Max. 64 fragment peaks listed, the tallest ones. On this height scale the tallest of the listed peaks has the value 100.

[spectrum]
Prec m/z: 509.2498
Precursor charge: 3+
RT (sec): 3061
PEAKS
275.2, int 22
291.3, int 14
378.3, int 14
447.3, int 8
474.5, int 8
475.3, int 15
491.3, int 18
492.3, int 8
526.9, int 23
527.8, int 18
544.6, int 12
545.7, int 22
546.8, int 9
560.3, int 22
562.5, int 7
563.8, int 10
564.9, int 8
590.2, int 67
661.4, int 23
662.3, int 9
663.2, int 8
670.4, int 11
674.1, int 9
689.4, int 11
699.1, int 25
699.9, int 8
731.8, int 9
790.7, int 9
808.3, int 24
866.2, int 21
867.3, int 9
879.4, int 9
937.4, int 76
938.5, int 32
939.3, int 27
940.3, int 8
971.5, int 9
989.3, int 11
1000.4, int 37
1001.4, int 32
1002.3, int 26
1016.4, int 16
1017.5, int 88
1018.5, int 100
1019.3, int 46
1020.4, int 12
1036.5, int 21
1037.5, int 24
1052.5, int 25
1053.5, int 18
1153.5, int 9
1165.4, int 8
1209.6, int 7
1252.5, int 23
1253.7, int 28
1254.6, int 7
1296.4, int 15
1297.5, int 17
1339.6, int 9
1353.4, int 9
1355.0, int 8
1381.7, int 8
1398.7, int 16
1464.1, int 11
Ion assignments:
275.2	z3 +SGK
475.3	z5 +TV
590.2	z6 +D
866.2	z8 +M[Oxidation]E
1036.5	z10 +LG
1296.4	z12 +M[Oxidation]I
378.3	c3 +RGM[Oxidation]
661.4	c6 +ILG
808.3	c7 +M[Oxidation]
937.4	c8 +E
1153.5	c10 +DT
1252.5	c11 +V
1339.6	c12 +S
670.4	c12++
491.3	y5 or c4
526.9	c9++ or y10++
1052.5	c9 or y10
Putative IDs:
#1 RGM[Oxidation]ILGM[Oxidation]EDTVSGK: very strong
PTMs: oxidation on M3 and oxidation on M7
Molecular formula: C61H108N18O23S2
Theoretical neutral mass: 1524.7276 Da
Explained intensity: 33%
Backbone bonds with an ion: 10 of 13
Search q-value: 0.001
Residues whose order the peaks leave open: R1-G2, L5-G6, G13-K14

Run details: The sample was digested using trypsin. Run on LTQ Orbitrap Velos, fragmented with ETD. The fragment scans are low resolution (about ±0.5 m/z).